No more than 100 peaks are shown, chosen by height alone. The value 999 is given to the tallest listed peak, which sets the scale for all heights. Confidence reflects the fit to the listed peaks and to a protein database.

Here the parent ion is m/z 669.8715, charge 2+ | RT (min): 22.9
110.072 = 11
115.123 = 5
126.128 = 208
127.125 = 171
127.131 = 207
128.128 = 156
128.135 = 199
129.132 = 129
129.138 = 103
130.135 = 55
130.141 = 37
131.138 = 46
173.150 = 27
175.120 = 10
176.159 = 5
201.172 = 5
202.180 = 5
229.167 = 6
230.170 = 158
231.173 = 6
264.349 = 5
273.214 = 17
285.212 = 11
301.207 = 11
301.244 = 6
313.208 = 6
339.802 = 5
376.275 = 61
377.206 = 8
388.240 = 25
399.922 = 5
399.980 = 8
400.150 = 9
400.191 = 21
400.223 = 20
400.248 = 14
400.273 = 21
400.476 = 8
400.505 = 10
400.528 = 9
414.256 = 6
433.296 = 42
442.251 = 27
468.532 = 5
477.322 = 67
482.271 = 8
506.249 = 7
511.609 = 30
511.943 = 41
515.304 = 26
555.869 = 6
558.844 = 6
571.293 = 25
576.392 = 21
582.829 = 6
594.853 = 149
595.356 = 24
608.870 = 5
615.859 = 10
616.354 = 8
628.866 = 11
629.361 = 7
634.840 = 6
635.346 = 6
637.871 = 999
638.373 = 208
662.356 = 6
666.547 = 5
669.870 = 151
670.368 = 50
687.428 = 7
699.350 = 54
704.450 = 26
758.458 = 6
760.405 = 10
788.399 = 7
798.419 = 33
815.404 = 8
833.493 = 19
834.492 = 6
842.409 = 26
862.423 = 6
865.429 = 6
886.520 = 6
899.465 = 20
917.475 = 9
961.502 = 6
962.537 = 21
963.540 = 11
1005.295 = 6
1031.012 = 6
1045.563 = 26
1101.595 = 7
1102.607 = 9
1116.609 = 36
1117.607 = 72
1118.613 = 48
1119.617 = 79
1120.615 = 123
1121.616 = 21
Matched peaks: 376.275 (y1+ +K(+229.16)) | 477.322 (y2+ +T) | 576.392 (y3+ +V) | 704.450 (y4+ +Q) | 833.493 (y5+ +E) | 962.537 (y6+ +E) | 377.206 (b1+ +(+229.16)-M(+15.99)) | 506.249 (b2+ +E) | 862.423 (b5+ +EQV) | 687.428 (y4-NH3+) | 442.251 (b2-CH4SO+) | 571.293 (b3-CH4SO+) | 699.350 (b4-CH4SO+) | 798.419 (b5-CH4SO+) | 899.465 (b6-CH4SO+) | 637.871 (prec-CH4SO++) | 669.870 (prec++) | 230.170 (whole tag) | 126.128 (reporter) | 127.125 (reporter) | 127.131 (reporter) | 128.128 (reporter) | 128.135 (reporter) | 129.132 (reporter) | 129.138 (reporter) | 130.135 (reporter) | 130.141 (reporter) | 131.138 (reporter) | 231.173 (whole tag isotope) | 638.373 (prec-CH4SO++ isotope) | 670.368 (prec++ isotope) | 834.492 (y5+ isotope) | 963.540 (y6+ isotope)
Leading candidate: (+229.16)-M(+15.99)EEQVTK(+229.16) (0.90)
Mods: a TMT 6/10/11-plex tag on the N-terminus, oxidation on M1 and a TMT 6/10/11-plex tag on K7 | Precursor error: +1.3 ppm | Bond coverage: 6 of 6 | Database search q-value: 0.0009 | Species: Rattus norvegicus | Neutral mass: 1337.728 Da

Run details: The sample originates from Rattus norvegicus. The digest was prepared with trypsin. Precursors were fragmented using HCD; instrument: Q Exactive.